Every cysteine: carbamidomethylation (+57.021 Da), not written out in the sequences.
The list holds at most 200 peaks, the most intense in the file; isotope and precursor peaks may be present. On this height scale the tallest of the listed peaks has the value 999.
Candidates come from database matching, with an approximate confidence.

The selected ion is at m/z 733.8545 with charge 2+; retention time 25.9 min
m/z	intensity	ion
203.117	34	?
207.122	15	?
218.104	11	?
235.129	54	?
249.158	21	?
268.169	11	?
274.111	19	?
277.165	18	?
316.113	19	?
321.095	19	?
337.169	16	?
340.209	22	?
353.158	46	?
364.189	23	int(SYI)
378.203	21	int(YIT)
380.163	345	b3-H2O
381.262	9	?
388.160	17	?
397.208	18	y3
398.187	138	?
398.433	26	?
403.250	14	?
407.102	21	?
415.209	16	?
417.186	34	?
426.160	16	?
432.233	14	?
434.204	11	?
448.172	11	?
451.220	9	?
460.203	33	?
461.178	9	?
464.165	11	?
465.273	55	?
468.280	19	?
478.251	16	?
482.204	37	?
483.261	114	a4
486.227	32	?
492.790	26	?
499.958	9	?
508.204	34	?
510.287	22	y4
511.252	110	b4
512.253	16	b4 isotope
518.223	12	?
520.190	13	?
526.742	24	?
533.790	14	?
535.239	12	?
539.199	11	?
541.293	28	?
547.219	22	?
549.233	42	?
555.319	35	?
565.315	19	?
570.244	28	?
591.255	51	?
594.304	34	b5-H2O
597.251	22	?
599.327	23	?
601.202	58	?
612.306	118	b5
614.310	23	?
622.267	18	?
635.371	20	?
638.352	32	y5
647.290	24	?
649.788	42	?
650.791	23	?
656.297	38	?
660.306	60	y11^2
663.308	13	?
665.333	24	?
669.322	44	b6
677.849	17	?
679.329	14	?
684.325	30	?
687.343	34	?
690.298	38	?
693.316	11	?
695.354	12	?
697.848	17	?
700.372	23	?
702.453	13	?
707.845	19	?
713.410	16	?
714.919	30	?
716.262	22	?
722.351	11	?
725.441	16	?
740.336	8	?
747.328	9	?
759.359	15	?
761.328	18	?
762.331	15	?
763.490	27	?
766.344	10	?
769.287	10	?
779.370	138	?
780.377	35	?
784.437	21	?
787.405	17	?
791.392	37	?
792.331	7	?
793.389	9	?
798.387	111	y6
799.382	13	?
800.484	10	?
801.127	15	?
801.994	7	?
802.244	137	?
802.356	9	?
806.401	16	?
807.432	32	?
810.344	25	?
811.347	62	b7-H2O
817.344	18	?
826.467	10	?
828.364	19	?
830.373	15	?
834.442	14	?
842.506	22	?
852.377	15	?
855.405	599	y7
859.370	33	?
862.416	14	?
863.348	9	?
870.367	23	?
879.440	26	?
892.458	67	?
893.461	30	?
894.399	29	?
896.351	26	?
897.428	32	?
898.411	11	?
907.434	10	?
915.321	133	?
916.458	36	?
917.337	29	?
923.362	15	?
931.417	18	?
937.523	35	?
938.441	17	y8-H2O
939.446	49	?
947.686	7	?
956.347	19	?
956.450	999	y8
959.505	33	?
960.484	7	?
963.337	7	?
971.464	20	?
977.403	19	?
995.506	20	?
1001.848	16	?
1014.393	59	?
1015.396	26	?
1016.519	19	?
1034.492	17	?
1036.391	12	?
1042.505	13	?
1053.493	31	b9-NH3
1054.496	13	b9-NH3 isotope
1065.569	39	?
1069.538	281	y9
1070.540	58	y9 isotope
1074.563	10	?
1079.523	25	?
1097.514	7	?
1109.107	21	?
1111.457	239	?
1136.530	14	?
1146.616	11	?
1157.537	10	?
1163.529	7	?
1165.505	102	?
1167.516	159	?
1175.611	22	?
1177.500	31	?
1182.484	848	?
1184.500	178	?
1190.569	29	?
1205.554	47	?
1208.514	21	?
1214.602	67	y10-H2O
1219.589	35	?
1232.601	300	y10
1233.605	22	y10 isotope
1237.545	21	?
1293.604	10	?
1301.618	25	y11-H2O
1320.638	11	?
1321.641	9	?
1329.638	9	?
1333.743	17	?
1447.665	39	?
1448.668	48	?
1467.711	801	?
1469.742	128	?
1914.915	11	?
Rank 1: FSYITGCQIYSK (99%)
Theoretical neutral mass: 1465.6912 Da; Precursor error: +2.2 ppm; Matched intensity: 35%; Bonds covered: 9 of 11; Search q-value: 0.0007; Neutral mass: 1465.694 Da; Order not fixed by the main ion series: Y10-K12

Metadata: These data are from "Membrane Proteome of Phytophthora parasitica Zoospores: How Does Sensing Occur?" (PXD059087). This one is from Phytophthora nicotianae. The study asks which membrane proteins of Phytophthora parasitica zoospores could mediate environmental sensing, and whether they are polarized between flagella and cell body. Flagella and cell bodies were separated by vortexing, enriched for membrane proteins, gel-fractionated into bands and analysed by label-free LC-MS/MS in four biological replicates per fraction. Sample conditions: material: zoospore cell body membrane fraction; time: zoospore stage; medium: V8 liquid medium, then 2% water agar for 7 days, zoospores released in water; extract: membrane-enriched (Mem-PER), SDS-PAGE gel band in-gel tryptic digest. Cleaved with trypsin. Measurements were performed with timsTOF Pro as the instrument.